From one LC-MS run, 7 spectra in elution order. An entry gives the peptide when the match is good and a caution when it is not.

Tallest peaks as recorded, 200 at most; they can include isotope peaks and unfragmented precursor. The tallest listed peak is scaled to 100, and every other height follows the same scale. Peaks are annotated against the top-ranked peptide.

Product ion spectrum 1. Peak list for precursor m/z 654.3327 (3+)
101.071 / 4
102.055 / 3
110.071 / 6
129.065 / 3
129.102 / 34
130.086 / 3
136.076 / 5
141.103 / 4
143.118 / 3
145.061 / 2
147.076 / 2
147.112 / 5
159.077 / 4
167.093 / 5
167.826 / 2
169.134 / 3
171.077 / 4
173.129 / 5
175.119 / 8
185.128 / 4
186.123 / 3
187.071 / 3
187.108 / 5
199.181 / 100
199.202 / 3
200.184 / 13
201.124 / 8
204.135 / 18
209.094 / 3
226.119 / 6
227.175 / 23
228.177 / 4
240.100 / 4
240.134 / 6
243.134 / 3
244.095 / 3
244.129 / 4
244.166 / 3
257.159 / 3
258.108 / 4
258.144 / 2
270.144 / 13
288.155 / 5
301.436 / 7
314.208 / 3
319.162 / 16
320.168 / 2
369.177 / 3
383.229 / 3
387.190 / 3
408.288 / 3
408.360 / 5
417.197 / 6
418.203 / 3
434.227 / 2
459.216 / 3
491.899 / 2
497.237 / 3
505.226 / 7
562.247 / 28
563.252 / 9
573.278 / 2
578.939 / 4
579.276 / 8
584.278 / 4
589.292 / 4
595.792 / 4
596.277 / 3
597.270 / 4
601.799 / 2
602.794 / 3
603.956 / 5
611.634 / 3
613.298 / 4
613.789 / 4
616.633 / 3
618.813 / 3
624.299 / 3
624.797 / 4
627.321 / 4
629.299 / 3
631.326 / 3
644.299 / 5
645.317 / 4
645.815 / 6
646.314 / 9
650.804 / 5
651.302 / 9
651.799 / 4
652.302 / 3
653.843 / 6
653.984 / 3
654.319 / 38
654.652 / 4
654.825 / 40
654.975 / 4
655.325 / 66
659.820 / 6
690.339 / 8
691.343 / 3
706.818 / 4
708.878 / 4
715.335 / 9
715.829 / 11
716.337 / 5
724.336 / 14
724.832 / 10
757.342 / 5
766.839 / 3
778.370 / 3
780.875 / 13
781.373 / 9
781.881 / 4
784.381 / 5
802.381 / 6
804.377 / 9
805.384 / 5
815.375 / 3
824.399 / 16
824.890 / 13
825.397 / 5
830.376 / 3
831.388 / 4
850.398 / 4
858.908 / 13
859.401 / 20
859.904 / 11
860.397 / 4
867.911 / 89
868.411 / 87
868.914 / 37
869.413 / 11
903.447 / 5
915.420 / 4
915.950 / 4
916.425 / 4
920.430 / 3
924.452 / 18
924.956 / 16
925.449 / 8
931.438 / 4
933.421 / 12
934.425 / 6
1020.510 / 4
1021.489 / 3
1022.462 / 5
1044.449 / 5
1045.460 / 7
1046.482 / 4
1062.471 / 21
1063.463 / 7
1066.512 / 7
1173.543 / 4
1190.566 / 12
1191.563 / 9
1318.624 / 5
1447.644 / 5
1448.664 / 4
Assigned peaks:
imm. Q 101.071
imm. E 102.055
y1-18 129.102
y1-17 130.086
y1 147.112
int(GE-28) 159.077
int(IS-28) 173.129
int(KG) 186.123
int(GE) 187.071
a2 199.181
a2 M+1 200.184
int(IS) 201.124
b2 227.175
b2 M+1 228.177
int(EQ-18) 240.100
int(KE-18) 240.134
int(IE) 243.134
int(EN) 244.095
int(QK) 257.159
int(EQ) 258.108
int(KE) 258.144
int(ISS-18) 270.144
int(ISS) 288.155
b3 314.208
y2 319.162
y2 M+1 320.168
int(KEE-18) 369.177
b4-18 383.229
int(KEE) 387.190
int(SSIE) 417.197
int(SSIE) M+1 418.203
y4 505.226
y5 562.247
y5 M+1 563.252
y15^3+ 578.939
y10^2+ 595.792
y16^3+ 616.633
b11-18^2+ 627.321
y11-18^2+ 650.804
y11-17^2+ 651.302
y11-17^2+ M+1 651.799
y11-17^2+ M+2 652.302
y11^2+ 659.820
y6 690.339
y6 M+1 691.343
y12-18^2+ 715.335
y12-17^2+ 715.829
y12-17^2+ M+1 716.337
y12^2+ 724.336
y12^2+ M+1 724.832
y13^2+ 780.875
y13^2+ M+1 781.373
y13^2+ M+2 781.881
y14^2+ 824.399
y15-18^2+ 858.908
y15-17^2+ 859.401
y15-17^2+ M+1 859.904
y15^2+ 867.911
y15^2+ M+1 868.411
y15^2+ M+2 868.914
y15^2+ M+3 869.413
y8-18 915.420
y8-18 M+1 916.425
y16^2+ 924.452
y16^2+ M+1 924.956
y16^2+ M+2 925.449
y8 933.421
y8 M+1 934.425
y9 1062.471
y10-17 1173.543
y10 1190.566
y10 M+1 1191.563
y11 1318.624
Leading candidate: IISSIEQKEENKGGED[Carbamidomethyl]K, probability 0.65 or IISSIEQKEENKGGE[Carbamidomethyl]DK, probability 0.10
Too few site-determining ions to place the modification firmly.

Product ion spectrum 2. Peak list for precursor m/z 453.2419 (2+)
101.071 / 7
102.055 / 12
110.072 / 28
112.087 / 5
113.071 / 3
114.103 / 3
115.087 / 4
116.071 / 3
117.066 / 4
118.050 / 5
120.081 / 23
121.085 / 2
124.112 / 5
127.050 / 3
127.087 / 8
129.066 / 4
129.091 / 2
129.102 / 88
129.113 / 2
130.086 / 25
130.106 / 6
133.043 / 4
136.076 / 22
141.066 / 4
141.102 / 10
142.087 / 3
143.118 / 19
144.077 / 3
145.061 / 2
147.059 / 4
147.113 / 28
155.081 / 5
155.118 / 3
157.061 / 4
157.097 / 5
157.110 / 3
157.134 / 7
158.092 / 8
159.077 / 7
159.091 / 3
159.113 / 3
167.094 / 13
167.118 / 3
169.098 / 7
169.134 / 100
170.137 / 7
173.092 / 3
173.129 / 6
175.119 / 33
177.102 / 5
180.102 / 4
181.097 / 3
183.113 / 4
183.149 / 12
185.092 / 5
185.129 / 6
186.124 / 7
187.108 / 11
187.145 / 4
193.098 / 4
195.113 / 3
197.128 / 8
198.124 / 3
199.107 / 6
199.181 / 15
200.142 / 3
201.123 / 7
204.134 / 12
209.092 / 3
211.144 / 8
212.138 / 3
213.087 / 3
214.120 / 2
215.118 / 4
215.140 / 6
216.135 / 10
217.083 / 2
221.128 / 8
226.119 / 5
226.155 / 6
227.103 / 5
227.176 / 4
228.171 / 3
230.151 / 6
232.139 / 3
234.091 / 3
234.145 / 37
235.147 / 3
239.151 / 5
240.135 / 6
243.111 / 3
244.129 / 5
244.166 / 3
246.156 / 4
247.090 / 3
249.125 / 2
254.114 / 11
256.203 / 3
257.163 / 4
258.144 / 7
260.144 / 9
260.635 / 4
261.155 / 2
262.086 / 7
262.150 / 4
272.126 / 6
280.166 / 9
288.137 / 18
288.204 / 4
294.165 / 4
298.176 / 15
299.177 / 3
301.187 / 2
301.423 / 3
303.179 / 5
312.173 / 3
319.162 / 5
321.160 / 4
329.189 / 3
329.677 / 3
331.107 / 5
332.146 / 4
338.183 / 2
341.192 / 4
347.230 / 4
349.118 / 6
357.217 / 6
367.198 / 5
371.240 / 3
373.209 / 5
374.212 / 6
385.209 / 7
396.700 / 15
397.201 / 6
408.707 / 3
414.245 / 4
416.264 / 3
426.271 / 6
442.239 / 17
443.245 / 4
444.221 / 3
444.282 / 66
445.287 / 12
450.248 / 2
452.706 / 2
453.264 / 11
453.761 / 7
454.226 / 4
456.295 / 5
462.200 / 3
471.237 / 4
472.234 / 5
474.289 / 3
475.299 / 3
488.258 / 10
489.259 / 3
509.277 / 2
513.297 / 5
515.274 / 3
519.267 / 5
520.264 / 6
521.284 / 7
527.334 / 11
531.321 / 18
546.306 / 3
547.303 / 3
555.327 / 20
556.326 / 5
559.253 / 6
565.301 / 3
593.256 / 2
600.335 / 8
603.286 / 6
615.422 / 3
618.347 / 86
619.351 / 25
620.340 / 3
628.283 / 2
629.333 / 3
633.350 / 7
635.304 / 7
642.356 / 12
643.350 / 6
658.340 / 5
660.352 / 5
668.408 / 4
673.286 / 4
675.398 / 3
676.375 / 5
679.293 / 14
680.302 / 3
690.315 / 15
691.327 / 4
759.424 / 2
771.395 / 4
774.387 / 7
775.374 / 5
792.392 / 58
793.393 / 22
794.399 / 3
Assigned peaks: none
Leading candidate: no confident match

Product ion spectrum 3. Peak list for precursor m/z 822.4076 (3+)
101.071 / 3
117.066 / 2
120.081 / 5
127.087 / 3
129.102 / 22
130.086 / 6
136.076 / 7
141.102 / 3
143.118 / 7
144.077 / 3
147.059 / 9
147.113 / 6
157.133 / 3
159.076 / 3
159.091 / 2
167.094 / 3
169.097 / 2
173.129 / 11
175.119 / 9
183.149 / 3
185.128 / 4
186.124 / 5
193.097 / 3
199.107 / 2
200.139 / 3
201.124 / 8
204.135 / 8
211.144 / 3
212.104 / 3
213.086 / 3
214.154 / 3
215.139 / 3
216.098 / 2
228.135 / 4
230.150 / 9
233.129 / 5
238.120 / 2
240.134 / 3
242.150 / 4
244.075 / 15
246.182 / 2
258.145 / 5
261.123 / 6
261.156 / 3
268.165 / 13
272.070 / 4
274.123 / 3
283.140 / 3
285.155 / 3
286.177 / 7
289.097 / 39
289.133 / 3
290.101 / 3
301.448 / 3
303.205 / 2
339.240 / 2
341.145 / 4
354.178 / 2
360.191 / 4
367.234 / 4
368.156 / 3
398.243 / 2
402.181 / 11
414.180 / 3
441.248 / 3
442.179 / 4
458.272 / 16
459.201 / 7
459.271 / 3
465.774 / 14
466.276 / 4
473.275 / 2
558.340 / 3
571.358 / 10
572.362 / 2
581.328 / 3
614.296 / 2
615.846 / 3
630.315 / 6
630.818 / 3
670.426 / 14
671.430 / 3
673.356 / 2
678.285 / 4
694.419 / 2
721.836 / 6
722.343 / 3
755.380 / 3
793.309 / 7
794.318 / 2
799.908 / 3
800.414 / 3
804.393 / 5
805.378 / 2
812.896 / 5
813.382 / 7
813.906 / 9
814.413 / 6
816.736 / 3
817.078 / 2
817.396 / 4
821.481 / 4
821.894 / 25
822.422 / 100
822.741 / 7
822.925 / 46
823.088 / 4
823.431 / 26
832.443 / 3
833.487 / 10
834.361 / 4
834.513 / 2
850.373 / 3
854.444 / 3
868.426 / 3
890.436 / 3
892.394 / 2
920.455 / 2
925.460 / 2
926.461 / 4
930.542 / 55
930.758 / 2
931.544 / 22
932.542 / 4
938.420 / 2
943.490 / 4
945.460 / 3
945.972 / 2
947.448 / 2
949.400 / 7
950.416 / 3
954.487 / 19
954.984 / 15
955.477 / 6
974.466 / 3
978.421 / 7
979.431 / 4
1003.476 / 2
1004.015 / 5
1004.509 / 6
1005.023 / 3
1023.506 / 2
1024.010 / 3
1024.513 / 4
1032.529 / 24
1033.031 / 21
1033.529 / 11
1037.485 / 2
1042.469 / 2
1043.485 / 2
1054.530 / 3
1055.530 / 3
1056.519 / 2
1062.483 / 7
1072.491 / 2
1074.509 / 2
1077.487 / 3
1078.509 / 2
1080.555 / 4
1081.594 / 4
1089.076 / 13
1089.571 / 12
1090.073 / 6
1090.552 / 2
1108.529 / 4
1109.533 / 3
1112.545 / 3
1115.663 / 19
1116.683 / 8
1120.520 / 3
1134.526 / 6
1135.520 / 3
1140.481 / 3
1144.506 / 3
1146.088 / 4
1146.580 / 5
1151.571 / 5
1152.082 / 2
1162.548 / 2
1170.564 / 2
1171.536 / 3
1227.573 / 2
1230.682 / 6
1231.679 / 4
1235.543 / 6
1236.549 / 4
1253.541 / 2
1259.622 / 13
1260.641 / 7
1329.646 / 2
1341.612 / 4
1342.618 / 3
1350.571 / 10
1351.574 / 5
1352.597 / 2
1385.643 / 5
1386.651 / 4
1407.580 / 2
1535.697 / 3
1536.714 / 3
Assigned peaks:
imm. Y 136.076
y1 175.119
int(VGA) 228.135
b2-18 272.070
int(NLG) 285.155
int(PYV) 360.191
y4-17 441.248
b4-18 442.179
y4 458.272
y4 M+1 459.271
y8^2+ 465.774
y8^2+ M+1 466.276
int(PYVL) 473.275
y10^2+ 558.340
y5 571.358
y5 M+1 572.362
y6 670.426
y6 M+1 671.430
y14-17^2+ 799.908
y14-17^2+ M+1 800.414
precursor-17^3+ 816.736
y7 833.487
b8 850.373
y8 930.542
y8 M+1 931.544
y8 M+2 932.542
y10 1115.663
b12 1350.571
b12 M+1 1351.574
b13 1407.580
b14 1535.697
b14 M+1 1536.714
Leading candidate: [Formyl]-M[Oxidation]NLGVGAYRDDNGKPYVLPSVR, probability 0.25

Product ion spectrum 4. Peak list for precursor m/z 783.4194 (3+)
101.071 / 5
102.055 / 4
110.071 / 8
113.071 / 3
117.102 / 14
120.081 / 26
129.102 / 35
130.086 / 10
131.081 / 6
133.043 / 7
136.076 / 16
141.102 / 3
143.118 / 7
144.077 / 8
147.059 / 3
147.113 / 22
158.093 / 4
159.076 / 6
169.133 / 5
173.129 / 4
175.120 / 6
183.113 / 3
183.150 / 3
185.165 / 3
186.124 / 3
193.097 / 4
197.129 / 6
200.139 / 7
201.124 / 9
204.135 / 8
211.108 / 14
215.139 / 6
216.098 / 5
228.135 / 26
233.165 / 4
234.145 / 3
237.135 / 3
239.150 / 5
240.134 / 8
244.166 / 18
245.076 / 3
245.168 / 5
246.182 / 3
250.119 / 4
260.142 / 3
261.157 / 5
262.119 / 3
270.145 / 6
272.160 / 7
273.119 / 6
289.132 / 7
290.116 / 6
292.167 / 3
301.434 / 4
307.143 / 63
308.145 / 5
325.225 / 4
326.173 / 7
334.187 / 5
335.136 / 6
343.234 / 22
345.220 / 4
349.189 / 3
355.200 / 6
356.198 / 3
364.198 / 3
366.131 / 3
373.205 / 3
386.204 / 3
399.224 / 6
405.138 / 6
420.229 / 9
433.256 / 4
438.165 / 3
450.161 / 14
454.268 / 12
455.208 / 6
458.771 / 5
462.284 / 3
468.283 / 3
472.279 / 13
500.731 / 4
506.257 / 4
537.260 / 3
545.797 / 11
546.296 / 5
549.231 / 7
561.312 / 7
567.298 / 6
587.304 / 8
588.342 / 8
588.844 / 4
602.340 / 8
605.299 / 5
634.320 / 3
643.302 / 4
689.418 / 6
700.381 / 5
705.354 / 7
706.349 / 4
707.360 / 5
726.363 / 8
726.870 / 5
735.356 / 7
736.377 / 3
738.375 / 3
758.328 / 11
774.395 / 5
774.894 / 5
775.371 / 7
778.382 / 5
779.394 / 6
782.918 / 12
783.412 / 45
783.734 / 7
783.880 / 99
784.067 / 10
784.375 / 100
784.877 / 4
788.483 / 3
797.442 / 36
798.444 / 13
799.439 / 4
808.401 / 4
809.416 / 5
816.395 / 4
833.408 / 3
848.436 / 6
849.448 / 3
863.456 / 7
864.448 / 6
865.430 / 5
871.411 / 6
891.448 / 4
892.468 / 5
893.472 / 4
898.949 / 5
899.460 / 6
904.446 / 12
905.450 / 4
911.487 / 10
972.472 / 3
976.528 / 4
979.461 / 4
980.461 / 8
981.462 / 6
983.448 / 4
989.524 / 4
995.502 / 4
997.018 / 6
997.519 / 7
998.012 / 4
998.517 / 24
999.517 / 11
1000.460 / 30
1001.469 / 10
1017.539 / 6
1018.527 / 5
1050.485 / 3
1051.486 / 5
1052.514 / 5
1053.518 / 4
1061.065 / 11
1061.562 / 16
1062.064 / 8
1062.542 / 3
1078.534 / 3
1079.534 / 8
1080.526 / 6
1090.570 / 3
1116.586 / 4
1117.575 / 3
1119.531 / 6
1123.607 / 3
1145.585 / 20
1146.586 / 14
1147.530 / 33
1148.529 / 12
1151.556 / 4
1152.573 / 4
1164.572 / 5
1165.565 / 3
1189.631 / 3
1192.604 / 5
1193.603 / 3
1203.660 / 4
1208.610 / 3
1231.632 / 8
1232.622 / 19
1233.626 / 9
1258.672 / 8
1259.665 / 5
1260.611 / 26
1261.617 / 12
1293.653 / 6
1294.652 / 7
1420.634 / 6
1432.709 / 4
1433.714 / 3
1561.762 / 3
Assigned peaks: none
Leading candidate: unknown

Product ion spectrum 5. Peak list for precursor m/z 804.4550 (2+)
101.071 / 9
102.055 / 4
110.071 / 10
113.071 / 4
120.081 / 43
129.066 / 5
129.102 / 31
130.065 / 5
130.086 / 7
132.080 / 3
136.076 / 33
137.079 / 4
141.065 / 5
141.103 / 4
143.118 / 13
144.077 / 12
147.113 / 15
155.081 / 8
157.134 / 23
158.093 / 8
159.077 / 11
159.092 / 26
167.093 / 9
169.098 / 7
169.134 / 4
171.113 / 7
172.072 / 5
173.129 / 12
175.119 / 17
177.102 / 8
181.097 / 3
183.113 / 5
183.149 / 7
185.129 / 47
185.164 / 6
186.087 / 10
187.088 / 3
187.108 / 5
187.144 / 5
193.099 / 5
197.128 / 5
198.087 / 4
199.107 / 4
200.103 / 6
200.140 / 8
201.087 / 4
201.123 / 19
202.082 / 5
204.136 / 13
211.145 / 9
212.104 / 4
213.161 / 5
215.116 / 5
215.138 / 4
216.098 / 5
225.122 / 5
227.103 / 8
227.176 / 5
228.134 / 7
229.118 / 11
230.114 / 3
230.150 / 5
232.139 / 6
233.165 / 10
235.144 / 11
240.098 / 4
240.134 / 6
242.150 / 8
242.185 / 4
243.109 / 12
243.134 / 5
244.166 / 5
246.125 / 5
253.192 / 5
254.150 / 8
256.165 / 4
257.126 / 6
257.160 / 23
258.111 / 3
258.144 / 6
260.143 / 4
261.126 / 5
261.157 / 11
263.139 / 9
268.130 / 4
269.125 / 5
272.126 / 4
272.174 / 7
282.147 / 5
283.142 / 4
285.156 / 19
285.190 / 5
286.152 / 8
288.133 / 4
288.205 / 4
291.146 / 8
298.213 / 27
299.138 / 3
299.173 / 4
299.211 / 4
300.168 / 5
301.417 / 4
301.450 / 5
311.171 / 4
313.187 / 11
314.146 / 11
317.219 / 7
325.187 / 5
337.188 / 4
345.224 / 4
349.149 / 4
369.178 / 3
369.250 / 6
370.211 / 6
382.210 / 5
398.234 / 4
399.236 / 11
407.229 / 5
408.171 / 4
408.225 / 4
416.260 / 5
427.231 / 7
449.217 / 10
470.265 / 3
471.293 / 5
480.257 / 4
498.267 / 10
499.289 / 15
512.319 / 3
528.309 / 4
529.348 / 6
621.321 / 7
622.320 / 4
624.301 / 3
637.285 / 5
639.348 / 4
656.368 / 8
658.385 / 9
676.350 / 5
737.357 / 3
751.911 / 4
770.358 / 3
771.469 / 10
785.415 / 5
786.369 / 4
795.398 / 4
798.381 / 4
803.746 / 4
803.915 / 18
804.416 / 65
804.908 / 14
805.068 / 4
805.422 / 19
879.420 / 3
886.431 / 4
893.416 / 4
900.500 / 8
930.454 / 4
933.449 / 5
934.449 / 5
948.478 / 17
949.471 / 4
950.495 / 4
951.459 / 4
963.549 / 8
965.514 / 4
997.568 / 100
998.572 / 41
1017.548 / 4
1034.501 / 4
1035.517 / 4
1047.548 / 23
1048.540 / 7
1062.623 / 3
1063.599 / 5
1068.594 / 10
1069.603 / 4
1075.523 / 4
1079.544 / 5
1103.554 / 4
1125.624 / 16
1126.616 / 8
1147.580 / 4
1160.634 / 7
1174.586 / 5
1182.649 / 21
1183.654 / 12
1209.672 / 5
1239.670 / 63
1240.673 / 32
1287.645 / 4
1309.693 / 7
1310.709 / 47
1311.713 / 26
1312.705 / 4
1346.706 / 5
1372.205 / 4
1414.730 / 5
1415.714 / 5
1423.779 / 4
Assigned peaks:
imm. E 102.055
a2 157.134
y1-17 158.093
int(GGG) 172.072
y1 175.119
b2 185.129
int(AGG) 186.087
int(AGG) M+1 187.088
int(IAG) 242.150
int(AGGG) 243.109
int(GGAP) 283.142
y2 288.205
b3 298.213
int(IAGG) 299.173
b4 369.250
y8^2+ 499.289
y5 658.385
y6 771.469
y8 997.568
y8 M+1 998.572
y9 1068.594
y9 M+1 1069.603
y10 1125.624
y11 1182.649
y11 M+1 1183.654
y12 1239.670
y12 M+1 1240.673
y13 1310.709
y13 M+1 1311.713
y13 M+2 1312.705
y14 1423.779
Leading candidate: ALIAGGGAPEIE[Carbamidomethyl]LALR, probability 0.25

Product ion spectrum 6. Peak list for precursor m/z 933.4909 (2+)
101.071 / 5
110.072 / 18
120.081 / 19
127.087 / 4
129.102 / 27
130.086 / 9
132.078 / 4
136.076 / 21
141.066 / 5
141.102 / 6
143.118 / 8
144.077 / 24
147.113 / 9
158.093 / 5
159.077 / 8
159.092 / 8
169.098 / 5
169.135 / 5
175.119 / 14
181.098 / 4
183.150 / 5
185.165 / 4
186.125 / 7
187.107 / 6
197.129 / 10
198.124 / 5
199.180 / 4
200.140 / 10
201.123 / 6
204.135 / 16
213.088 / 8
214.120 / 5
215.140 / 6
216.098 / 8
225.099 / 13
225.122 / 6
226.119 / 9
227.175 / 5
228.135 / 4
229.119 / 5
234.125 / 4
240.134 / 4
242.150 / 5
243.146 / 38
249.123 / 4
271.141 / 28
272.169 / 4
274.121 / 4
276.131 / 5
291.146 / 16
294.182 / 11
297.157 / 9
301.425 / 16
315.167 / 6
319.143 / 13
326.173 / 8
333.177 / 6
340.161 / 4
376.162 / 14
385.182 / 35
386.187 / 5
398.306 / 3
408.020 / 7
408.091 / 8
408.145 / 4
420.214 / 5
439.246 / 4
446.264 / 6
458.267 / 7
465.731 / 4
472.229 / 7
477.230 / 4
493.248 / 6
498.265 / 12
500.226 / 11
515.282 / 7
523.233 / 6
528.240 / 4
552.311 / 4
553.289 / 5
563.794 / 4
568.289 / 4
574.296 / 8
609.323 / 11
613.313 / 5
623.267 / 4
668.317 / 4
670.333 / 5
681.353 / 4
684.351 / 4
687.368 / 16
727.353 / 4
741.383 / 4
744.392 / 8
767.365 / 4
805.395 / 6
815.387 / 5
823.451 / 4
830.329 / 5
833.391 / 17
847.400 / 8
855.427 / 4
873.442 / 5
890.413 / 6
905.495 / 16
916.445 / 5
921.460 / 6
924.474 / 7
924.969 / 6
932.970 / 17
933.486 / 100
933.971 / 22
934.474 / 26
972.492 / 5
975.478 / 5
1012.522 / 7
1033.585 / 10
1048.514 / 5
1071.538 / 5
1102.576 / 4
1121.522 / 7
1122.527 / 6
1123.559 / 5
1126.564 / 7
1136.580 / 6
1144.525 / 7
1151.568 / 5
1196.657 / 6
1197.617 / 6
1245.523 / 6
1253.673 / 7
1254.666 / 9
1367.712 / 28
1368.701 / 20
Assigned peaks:
imm. Q 101.071
imm. H 110.072
imm. F 120.081
y1-18 129.102
y1-17 130.086
imm. Y 136.076
y1 147.113
b2 225.099
y2-18 315.167
y2 333.177
y3 446.264
b8^2+ 465.731
a4 472.229
b4 500.226
b10-18^2+ 563.794
y4 609.323
b5 613.313
b6 670.333
a7 805.395
b7-18 815.387
y6 823.451
b7 833.391
precursor-18^2+ 924.474
precursor-18^2+ M+1 924.969
y8 1033.585
b10-18 1126.564
y9 1196.657
y10 1253.673
y10 M+1 1254.666
Leading candidate: HSQFIGYPITLYLE[Carbamidomethyl]K, probability 0.70 or HSQFIGYPITLYLEK[Carbamidomethyl], probability 0.05
Too few site-determining ions to place the modification firmly.

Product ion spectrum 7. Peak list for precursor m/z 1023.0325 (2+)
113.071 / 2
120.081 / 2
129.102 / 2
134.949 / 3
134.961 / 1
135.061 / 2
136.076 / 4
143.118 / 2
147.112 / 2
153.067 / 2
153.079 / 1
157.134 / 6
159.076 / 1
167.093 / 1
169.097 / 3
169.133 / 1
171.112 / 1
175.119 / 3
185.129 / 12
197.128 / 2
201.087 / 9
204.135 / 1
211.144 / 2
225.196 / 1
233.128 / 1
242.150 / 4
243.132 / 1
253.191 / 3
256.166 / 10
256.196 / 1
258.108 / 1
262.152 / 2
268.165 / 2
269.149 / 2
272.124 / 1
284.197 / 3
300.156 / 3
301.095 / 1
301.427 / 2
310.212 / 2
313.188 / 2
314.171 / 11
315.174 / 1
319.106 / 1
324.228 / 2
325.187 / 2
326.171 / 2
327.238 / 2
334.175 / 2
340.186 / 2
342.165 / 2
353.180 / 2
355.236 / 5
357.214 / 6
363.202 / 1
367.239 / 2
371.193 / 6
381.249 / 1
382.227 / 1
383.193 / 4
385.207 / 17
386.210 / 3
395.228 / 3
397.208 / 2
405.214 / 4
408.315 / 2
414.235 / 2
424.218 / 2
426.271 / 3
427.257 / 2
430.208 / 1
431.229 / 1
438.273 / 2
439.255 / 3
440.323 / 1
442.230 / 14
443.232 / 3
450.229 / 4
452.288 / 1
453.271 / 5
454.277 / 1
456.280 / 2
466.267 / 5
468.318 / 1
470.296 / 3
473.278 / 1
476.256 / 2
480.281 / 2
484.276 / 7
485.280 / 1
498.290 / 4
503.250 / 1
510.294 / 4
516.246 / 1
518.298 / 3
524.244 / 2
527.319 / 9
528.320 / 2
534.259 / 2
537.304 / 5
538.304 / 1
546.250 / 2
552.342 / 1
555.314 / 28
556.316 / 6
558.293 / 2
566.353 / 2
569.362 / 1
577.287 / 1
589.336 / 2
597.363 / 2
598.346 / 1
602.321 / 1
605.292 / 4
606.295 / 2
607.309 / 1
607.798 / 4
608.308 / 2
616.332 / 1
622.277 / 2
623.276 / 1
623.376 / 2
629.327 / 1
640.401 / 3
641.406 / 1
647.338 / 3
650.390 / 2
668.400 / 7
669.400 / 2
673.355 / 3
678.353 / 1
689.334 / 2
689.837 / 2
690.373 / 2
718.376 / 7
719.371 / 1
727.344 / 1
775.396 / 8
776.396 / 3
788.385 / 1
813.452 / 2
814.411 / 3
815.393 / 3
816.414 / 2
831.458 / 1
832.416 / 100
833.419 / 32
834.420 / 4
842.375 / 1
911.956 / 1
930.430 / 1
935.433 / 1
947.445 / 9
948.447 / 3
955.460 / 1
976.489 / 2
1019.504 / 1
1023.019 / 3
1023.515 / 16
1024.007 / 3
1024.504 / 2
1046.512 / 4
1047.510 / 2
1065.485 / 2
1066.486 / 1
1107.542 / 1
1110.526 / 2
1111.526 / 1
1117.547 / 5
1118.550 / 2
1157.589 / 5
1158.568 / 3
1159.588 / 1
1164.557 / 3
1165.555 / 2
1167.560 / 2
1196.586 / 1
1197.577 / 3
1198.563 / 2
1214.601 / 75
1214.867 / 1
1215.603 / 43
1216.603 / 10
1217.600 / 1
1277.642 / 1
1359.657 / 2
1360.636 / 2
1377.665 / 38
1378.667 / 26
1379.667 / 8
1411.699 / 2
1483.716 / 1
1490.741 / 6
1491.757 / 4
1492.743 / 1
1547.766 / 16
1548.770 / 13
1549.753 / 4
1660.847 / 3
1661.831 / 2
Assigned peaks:
imm. Y 136.076
int(LG-28) 143.118
a2 157.134
int(PA) 169.097
int(LG) 171.112
y1 175.119
b2 185.129
int(AE) 201.087
int(PL) 211.144
int(EL) 243.132
b3 256.166
y2 262.152
int(PAV) 268.165
int(LGI) 284.197
int(ELG) 300.156
int(IAE) 314.171
int(IAE) M+1 315.174
int(DPL) 326.171
int(GIY) 334.175
a4 357.214
y3 363.202
int(AELG) 371.193
int(PLD[Carbamidomethyl]) 383.193
b4 385.207
b4 M+1 386.210
int(IAEL) 427.257
int(GIYP) 431.229
y4 450.229
a5 470.296
b5-18 480.281
b5 498.290
a6 527.319
a6 M+1 528.320
b6-18 537.304
b6-18 M+1 538.304
b6 555.314
b6 M+1 556.316
y11^2+ 607.798
y5 622.277
y5 M+1 623.276
a7 640.401
a7 M+1 641.406
b7-18 650.390
b7 668.400
b7 M+1 669.400
y12^2+ 689.334
y12^2+ M+1 689.837
b8-18 813.452
y7-18 814.411
y7-17 815.393
b8 831.458
y7 832.416
y7 M+1 833.419
y7 M+2 834.420
y8 947.445
y8 M+1 948.447
y9 1046.512
y9 M+1 1047.510
y10 1117.547
y10 M+1 1118.550
y11-18 1196.586
y11-17 1197.577
y11 1214.601
y11 M+1 1215.603
y11 M+2 1216.603
y11 M+3 1217.600
y12-18 1359.657
y12-17 1360.636
y12 1377.665
y12 M+1 1378.667
y12 M+2 1379.667
y13 1490.741
y13 M+1 1491.757
y14 1547.766
y14 M+1 1548.770
y15 1660.847
Leading candidate: AIAELGIYPAVDPLD[Carbamidomethyl]STSR, probability 0.75

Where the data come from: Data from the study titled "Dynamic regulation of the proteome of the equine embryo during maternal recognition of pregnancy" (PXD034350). The sample originates from Equus caballus. Embryo samples concentrated on 10K Amicon filters, short SDS-PAGE, in-gel reduction, alkylation, LysC and trypsin digestion; nano-LC on a 50 cm C18 EasySpray column coupled to a Q Exactive HF-X, data-dependent acquisition, MaxQuant analysis. Proteins were cut into peptides with trypsin. Fragmentation by HCD.